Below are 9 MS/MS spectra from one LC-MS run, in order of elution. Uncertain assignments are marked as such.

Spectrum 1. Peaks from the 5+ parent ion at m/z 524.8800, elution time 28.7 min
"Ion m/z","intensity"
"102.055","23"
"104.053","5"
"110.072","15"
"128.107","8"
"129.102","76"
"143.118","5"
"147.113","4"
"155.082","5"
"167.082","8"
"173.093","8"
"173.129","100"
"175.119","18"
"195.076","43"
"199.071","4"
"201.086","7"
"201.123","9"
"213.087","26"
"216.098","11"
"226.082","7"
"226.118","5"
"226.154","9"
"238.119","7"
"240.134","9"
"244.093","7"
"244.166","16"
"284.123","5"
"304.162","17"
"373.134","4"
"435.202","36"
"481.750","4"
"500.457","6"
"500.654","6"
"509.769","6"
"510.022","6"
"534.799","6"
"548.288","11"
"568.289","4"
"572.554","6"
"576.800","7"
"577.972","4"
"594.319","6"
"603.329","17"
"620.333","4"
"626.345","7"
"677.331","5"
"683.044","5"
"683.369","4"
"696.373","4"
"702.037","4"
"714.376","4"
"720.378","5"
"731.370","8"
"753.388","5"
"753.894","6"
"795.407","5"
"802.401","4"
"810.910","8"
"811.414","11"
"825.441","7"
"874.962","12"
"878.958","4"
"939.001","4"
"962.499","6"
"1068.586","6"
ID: SLNEEAVKKDNSVHWERPQKPK with an M+1 precursor [90%]
PTMs: none
Protein match: Alpha-2-macroglobulin (A2M, P01023)
Taxon: Homo sapiens
Peak labels: 102.06 -> E immonium, 110.07 -> H immonium, 129.10 -> y1-H2O, 147.11 -> y1, 173.13 -> a2, 201.12 -> b2, 226.15 -> y2-H2O, 244.17 -> y2, 373.13 -> internal-NEE, 534.80 -> y8 2+, 594.32 -> y9-H2O 2+, 603.33 -> y9 2+, 626.35 -> y15 3+, 683.04 -> y17 3+, 696.37 -> y11 2+, 753.39 -> y12 2+, 753.89 -> y12 2+ 13C, 802.40 -> y13-NH3 2+, 810.91 -> y13 2+, 811.41 -> y13 2+ 13C, 874.96 -> y14 2+, 939.00 -> y15 2+, 1068.59 -> y8

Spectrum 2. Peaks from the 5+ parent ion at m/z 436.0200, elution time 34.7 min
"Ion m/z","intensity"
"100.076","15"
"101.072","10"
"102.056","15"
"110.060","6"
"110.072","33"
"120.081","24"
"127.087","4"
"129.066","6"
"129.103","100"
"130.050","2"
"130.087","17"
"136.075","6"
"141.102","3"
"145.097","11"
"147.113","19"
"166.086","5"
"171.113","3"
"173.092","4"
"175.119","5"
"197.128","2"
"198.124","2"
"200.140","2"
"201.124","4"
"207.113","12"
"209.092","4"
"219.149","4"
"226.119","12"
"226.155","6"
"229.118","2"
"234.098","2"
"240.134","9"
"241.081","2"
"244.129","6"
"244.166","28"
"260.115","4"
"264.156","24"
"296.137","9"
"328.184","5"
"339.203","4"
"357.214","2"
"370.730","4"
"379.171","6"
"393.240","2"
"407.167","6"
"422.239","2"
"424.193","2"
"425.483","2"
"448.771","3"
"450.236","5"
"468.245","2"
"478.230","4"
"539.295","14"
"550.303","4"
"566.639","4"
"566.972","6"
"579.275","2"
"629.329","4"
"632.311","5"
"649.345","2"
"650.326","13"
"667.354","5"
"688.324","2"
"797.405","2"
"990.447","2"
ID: ATDKSFVEKVM[Oxidation]QEQGTHPK [90%]
PTMs: oxidation on M11
Precursor error: +0.3 ppm
Protein match: Myosin-9 (MYH9, P35579)
Taxon: Homo sapiens
Peak labels: 101.07 -> Q immonium, 102.06 -> E immonium, 110.07 -> H immonium, 120.08 -> F immonium, 129.10 -> y1-H2O, 130.09 -> y1-NH3, 145.10 -> a2, 147.11 -> y1, 173.09 -> b2, 226.16 -> y2-H2O, 244.17 -> y2, 296.14 -> internal-GTH, 339.20 -> internal-VEK-H2O, 357.21 -> internal-VEK, 424.19 -> internal-QGTH, 478.23 -> internal-DKSF, 539.30 -> y5, 632.31 -> b6-H2O, 649.35 -> y6-H2O, 667.35 -> y6

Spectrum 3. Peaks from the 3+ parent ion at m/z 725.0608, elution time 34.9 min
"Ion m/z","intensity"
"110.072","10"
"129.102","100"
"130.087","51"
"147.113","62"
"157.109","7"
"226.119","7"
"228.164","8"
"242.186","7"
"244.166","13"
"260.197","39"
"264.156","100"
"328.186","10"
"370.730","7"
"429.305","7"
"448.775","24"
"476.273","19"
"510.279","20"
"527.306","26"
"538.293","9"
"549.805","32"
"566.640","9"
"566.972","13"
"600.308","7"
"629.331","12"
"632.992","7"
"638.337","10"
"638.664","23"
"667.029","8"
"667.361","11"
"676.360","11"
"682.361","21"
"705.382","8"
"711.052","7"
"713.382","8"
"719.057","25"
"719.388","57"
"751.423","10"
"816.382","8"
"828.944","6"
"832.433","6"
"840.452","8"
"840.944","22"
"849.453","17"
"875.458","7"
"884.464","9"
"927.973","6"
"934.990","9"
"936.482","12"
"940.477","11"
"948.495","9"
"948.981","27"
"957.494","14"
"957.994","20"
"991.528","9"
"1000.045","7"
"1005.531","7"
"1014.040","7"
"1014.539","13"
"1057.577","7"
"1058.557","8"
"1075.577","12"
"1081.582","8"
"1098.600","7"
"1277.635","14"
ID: RRVDQLKSDQSRLDSELK [90%]
PTMs: none
Precursor error: -0.2 ppm
Protein match: Keratin, type II cytoskeletal 1 (KRT1, P04264)
Taxon: Homo sapiens
Peak labels: 129.10 -> y1-H2O, 130.09 -> y1-NH3, 147.11 -> y1, 157.11 -> b2 2+, 242.19 -> y2-H2O, 260.20 -> y2, 264.16 -> b4 2+, 328.19 -> b5 2+, 448.78 -> b7 2+, 476.27 -> y4, 510.28 -> b4-NH3, 527.31 -> b4, 538.29 -> y9 2+, 549.81 -> b9 2+, 638.34 -> b5-NH3, 719.06 -> precursor-H2O 3+, 719.39 -> precursor-NH3 3+, 751.42 -> b6-NH3, 840.45 -> b14-H2O 2+, 840.94 -> b14-NH3 2+, 849.45 -> b14 2+, 884.46 -> b15-NH3 2+, 948.50 -> b16-H2O 2+, 948.98 -> b16-NH3 2+, 957.49 -> b16 2+, 957.99 -> b16 2+ 13C, 1005.53 -> b17-NH3 2+, 1014.04 -> b17 2+, 1014.54 -> b17 2+ 13C, 1058.56 -> y9-NH3, 1075.58 -> y9, 1081.58 -> b9-NH3, 1098.60 -> b9, 1277.64 -> y11

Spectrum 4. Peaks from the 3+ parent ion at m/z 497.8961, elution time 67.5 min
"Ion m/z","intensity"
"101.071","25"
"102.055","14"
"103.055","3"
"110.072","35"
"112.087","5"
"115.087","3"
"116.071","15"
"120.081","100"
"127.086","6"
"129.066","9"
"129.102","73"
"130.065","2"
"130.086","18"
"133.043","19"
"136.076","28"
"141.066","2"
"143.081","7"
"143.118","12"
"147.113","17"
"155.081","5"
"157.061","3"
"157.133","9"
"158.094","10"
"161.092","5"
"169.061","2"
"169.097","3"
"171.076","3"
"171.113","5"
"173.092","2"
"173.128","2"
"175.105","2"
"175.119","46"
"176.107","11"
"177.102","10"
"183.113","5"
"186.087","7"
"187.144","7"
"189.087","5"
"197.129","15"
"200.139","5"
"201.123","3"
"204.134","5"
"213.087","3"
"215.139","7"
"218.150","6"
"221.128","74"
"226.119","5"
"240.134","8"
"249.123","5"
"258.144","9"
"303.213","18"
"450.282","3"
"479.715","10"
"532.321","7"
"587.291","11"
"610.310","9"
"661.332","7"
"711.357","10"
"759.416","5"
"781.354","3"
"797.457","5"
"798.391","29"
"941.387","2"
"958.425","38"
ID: TFN[Deamidated]GIC[Carbamidomethyl]STC[Carbamidomethyl]FKR [99%]
PTMs: deamidation on N3, carbamidomethylation on C6 and carbamidomethylation on C9
Precursor error: +1.2 ppm
Protein match: Tumor necrosis factor alpha-induced protein 3 (TNFAIP3, P21580)
Taxon: Homo sapiens
Peak labels: 112.09 -> R-NH3 immonium, 120.08 -> F immonium, 133.04 -> C(cam) immonium, 143.12 -> internal-GI-CO, 158.09 -> y1-NH3, 161.09 -> internal-ST-CO, 171.08 -> internal-ST-H2O, 171.11 -> internal-GI, 175.12 -> y1, 189.09 -> internal-ST, 221.13 -> a2, 249.12 -> b2, 303.21 -> y2, 450.28 -> y3, 479.72 -> y7 2+, 610.31 -> y4, 711.36 -> y5, 798.39 -> y6, 941.39 -> y7-NH3, 958.43 -> y7

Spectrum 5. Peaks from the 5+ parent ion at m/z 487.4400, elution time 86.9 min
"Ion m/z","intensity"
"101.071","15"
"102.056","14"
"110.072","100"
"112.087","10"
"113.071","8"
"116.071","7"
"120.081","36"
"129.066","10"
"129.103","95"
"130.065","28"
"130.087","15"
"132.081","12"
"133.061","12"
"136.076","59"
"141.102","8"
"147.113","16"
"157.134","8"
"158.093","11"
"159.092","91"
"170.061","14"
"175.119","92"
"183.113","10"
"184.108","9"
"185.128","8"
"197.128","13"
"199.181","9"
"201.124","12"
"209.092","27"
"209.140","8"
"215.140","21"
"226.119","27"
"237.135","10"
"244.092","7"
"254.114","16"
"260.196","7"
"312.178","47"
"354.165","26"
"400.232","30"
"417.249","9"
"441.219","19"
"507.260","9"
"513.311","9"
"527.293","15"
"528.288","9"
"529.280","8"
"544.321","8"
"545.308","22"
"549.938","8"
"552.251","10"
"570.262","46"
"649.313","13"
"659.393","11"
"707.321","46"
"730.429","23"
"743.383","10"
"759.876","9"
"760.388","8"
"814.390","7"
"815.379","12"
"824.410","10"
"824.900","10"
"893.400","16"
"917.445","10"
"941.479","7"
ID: LN[Deamidated]KDQWEERIQVWHEEHR [70%]; else LNKDQ[Deamidated]WEERIQVWHEEHR [25%]
Protein match: Moesin (MSN, P26038)
Taxon: Homo sapiens
Peak labels, assuming the first: 101.07 -> Q immonium, 102.06 -> E immonium, 110.07 -> H immonium, 112.09 -> R-NH3 immonium, 158.09 -> y1-NH3, 159.09 -> W immonium, 175.12 -> y1, 201.12 -> a2, 244.09 -> internal-DQ, 312.18 -> y2, 354.17 -> y5 2+, 441.22 -> y3, 527.29 -> internal-ERIQ, 549.94 -> y12 3+, 552.25 -> y4-H2O, 570.26 -> y4, 707.32 -> y5, 759.88 -> y11 2+, 824.41 -> y12 2+, 893.40 -> y6, 917.45 -> y13 2+

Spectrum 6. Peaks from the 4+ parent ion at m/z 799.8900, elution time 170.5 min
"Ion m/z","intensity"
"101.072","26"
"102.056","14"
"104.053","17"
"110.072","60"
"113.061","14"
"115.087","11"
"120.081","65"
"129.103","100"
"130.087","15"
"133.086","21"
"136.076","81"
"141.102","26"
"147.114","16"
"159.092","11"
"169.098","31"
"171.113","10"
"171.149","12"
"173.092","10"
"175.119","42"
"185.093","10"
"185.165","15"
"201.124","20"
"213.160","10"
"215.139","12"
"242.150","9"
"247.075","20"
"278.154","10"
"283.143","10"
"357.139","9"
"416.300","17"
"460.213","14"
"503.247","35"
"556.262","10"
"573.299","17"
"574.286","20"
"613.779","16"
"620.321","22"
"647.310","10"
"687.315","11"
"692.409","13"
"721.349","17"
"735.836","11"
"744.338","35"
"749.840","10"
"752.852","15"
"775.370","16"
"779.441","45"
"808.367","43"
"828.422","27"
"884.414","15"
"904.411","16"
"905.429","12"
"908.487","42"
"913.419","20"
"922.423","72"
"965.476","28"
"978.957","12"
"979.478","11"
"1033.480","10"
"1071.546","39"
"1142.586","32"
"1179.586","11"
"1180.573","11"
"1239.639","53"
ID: STDRLPSAHTC[Carbamidomethyl]FNQLDLPAYESFEKLR with an M+1 precursor [90%]
PTMs: carbamidomethylation on C11
Protein match: E3 ubiquitin-protein ligase HUWE1 (HUWE1, Q7Z6Z7)
Taxon: Homo sapiens
Peak labels: 101.07 -> Q immonium, 102.06 -> E immonium, 110.07 -> H immonium, 120.08 -> F immonium, 136.08 -> Y immonium, 141.10 -> internal-PA-CO, 169.10 -> internal-PA, 175.12 -> y1, 185.09 -> internal-PS, 242.15 -> internal-QL, 416.30 -> y3, 460.21 -> b4, 573.30 -> b5, 613.78 -> b11 2+, 620.32 -> y10 2+, 687.32 -> b12 2+, 692.41 -> y5, 744.34 -> b13 2+, 779.44 -> y6, 808.37 -> b14 2+, 828.42 -> b8, 884.41 -> b23 3+, 908.49 -> y7, 913.42 -> b16-H2O 2+, 922.42 -> b16 2+, 965.48 -> b9, 978.96 -> b17 2+, 1071.55 -> y8, 1142.59 -> y9, 1239.64 -> y10

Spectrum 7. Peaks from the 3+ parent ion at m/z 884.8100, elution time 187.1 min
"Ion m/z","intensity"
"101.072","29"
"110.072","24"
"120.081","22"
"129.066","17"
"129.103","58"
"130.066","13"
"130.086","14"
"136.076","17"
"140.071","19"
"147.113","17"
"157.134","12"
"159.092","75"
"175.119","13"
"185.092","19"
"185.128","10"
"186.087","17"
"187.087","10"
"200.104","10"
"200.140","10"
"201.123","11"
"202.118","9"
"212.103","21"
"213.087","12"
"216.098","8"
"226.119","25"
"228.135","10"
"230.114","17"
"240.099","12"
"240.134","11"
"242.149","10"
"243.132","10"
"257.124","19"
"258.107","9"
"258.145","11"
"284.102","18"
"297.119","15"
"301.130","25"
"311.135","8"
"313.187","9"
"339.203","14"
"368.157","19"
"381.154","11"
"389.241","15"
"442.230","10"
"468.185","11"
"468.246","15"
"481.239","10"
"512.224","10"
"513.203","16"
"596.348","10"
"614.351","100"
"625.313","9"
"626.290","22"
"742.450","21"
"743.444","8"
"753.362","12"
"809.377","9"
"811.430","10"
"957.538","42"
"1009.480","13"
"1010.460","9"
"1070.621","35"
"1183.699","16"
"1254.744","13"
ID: QTWNLQGQALEQAIISQKPQLEK with an M+1 precursor [90%]
PTMs: none
Protein match: Tyrosine-protein kinase SYK (SYK, P43405)
Taxon: Homo sapiens
Peak labels: 101.07 -> a1, 129.10 -> y1-H2O, 130.09 -> y1-NH3, 147.11 -> y1, 157.13 -> internal-AL-CO, 159.09 -> W immonium, 185.13 -> internal-AL, 186.09 -> internal-QG, 200.10 -> internal-QA, 200.14 -> internal-NL-CO, 201.12 -> internal-IS, 202.12 -> a2, 212.10 -> b2-H2O, 213.09 -> b2-NH3, 216.10 -> internal-SQ, 226.12 -> internal-PQ, 228.14 -> internal-NL, 230.11 -> b2, 240.10 -> internal-EQ-H2O, 242.15 -> internal-LQ, 243.13 -> internal-LE, 257.12 -> internal-GQA, 258.11 -> internal-EQ, 258.15 -> y2-H2O, 301.13 -> internal-WN, 313.19 -> internal-QAL, 339.20 -> internal-PQL, 389.24 -> y3, 442.23 -> internal-QALE, 468.25 -> internal-PQLE, 512.22 -> b4-H2O, 614.35 -> y5, 625.31 -> b5-H2O, 626.29 -> b5-NH3, 742.45 -> y6, 753.36 -> b6-H2O, 957.54 -> y8, 1009.48 -> b9-H2O, 1070.62 -> y9, 1183.70 -> y10, 1254.74 -> y11

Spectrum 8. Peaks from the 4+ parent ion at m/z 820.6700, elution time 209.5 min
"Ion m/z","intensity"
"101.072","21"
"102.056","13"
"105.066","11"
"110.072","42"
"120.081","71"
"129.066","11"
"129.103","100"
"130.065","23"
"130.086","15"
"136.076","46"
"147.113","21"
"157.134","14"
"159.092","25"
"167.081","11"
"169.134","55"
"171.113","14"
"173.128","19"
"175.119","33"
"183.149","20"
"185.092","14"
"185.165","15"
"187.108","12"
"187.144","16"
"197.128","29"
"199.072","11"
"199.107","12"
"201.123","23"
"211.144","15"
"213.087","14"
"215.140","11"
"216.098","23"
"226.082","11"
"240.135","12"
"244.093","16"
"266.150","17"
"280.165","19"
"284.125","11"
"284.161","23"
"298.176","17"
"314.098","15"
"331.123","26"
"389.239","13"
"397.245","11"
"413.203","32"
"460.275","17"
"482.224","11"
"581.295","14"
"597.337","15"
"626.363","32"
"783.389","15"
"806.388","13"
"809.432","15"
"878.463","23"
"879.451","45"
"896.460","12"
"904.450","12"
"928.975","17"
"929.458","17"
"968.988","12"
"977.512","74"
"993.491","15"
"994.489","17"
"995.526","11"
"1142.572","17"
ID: LPSVPTVDSVSQDPVSNMSITERLEHALEK with an M+1 precursor [90%]
PTMs: none
Protein match: Lipopolysaccharide-responsive and beige-like anchor protein (LRBA, P50851)
Taxon: Homo sapiens
Peak labels: 101.07 -> Q immonium, 102.06 -> E immonium, 110.07 -> H immonium, 129.10 -> y1-H2O, 130.09 -> y1-NH3, 147.11 -> y1, 183.15 -> a2, 211.14 -> b2, 266.15 -> internal-PSV-H2O, 280.17 -> b3-H2O, 284.16 -> internal-PSV, 298.18 -> b3, 331.12 -> internal-SQD, 389.24 -> y3, 397.25 -> b4, 413.20 -> internal-PTVD, 460.28 -> y4, 597.34 -> y5, 809.43 -> b8, 878.46 -> b9-H2O, 879.45 -> y15 2+, 896.46 -> b9, 928.98 -> y16 2+, 968.99 -> y17-NH3 2+, 977.51 -> y17 2+, 994.49 -> y27 3+, 995.53 -> b10, 1142.57 -> y20 2+

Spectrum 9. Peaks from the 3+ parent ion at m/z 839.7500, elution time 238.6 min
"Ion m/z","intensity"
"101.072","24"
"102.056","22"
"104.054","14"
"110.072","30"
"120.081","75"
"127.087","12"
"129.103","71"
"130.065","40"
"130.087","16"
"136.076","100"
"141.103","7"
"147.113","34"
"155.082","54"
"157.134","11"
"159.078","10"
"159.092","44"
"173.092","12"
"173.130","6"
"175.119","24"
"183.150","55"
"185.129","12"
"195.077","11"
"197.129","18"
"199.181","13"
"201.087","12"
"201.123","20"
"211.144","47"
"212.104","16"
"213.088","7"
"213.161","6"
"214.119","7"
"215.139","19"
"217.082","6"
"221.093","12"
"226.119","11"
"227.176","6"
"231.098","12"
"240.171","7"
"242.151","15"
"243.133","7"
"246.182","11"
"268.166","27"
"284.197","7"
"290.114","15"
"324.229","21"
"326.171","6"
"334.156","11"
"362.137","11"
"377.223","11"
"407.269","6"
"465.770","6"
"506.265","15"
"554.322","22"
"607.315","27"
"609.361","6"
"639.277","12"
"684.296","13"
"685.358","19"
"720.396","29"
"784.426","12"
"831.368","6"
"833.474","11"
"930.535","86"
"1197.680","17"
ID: YGSYNVFWTSN[Deamidated]PGLPLLTEMVK [95%]
PTMs: deamidation on N11
Precursor error: -0.6 ppm
Protein match: Mannosyl-oligosaccharide glucosidase (MOGS, Q13724)
Taxon: Homo sapiens
Peak labels: 102.06 -> E immonium, 104.05 -> M immonium, 120.08 -> F immonium, 127.09 -> internal-PG-CO, 129.10 -> y1-H2O, 130.09 -> y1-NH3, 136.08 -> Y immonium, 147.11 -> y1, 155.08 -> internal-PG, 159.09 -> W immonium, 183.15 -> internal-LP-CO, 197.13 -> internal-LT-H2O, 199.18 -> internal-LL-CO, 211.14 -> internal-LP, 213.09 -> internal-N[Deamidated]P, 214.12 -> internal-NV, 215.14 -> internal-LT, 221.09 -> b2, 227.18 -> internal-LL, 231.10 -> internal-TE, 246.18 -> y2, 268.17 -> internal-PGL, 290.11 -> b3-H2O, 324.23 -> internal-LPL, 334.16 -> internal-FW, 362.14 -> internal-TEM, 377.22 -> y3, 465.77 -> y8 2+, 506.27 -> y4, 554.32 -> internal-PLLTE, 607.32 -> y5, 684.30 -> b6, 685.36 -> internal-PLLTEM, 720.40 -> y6, 831.37 -> b7, 833.47 -> y7, 930.54 -> y8, 1197.68 -> y11

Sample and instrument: Species: Homo sapiens. Sample conditions: material: peripheral blood mononuclear cells; treatment: untreated control; extract: cytoplasmic proteins; method: LC-MS/MS, Q Exactive. Digestion protease: trypsin. How were the ions fragmented? By HCD.